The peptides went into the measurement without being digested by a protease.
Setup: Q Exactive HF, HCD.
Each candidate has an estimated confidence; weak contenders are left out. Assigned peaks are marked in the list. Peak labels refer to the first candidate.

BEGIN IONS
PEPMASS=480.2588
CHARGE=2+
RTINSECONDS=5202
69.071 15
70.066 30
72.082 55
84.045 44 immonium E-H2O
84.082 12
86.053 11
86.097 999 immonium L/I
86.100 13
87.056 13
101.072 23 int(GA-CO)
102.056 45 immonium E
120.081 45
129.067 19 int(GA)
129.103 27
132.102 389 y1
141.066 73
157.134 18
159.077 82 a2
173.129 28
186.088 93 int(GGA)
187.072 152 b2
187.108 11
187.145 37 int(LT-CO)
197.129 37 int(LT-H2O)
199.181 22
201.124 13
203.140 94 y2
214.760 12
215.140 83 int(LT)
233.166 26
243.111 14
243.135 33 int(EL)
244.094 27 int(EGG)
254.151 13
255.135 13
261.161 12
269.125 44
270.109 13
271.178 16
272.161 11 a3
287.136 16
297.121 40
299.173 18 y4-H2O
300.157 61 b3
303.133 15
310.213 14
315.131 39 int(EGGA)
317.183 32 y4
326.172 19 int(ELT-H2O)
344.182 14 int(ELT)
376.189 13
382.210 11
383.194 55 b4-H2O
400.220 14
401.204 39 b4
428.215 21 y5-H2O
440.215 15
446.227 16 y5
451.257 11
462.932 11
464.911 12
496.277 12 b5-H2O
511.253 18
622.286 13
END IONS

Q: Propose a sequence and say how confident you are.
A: GELTLEGGAL (near certain)

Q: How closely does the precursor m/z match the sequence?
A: The computed m/z is 480.2558; the error is therefore +6.2 ppm.

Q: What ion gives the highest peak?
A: The identity of the m/z 86.097 peak is immonium L/I: the immonium ion of leucine or isoleucine.

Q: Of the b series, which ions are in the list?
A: b2, b3 and b4.

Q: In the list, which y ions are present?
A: y1, y2, y4 and y5.